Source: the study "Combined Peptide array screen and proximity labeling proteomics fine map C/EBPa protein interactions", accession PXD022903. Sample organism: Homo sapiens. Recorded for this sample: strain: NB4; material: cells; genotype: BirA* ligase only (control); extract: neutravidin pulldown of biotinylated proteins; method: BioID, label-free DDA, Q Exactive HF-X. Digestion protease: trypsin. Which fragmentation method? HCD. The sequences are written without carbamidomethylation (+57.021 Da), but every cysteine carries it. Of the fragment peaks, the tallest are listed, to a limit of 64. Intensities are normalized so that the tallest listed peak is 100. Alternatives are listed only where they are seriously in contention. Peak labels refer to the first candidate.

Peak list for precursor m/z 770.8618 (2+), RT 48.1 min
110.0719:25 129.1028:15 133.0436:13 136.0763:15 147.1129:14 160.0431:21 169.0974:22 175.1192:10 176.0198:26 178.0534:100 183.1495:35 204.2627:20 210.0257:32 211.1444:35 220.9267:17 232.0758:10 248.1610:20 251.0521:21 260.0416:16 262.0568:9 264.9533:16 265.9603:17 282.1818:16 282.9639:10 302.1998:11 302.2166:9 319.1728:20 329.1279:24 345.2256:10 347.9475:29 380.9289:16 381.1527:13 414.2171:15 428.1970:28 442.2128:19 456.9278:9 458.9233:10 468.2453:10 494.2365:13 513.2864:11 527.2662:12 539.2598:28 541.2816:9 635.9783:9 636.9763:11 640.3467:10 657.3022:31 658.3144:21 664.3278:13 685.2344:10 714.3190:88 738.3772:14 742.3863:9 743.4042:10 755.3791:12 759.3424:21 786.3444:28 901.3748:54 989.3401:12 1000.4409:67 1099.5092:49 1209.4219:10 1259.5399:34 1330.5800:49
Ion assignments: [(147.1129, "y1 +K"), (248.1610, "y2 +T"), (468.2453, "y4 +GY"), (786.3444, "y7 +CGT"), (901.3748, "y8 +D"), (1000.4409, "y9 +V"), (1099.5092, "y10 +V"), (1259.5399, "y11 +C"), (1330.5800, "y12 +A"), (714.3190, "y13^2 +P"), (211.1444, "b2 +LP"), (282.1818, "b3 +A"), (442.2128, "b4 +C"), (541.2816, "b5 +V"), (640.3467, "b6 +V"), (755.3791, "b7 +D"), (129.1028, "y1-18"), (183.1495, "a2"), (414.2171, "a4"), (513.2864, "a5"), (169.0974, "int. PA"), (232.0758, "int. AC"), (329.1279, "int. PAC"), (428.1970, "int. PACV"), (527.2662, "int. PACVV"), (133.0436, "C(cam) immonium"), (136.0763, "Y immonium")]
Best candidate: LPACVVDCGTGYTK
ID confidence: 99%
Modifications: only the fixed ones
Precursor mass error: +1.9 ppm
Explained intensity: 51%
Cleavages seen: 10 of 13
Species: Homo sapiens
Residues the ladder does not order: C8-T10, G11-Y12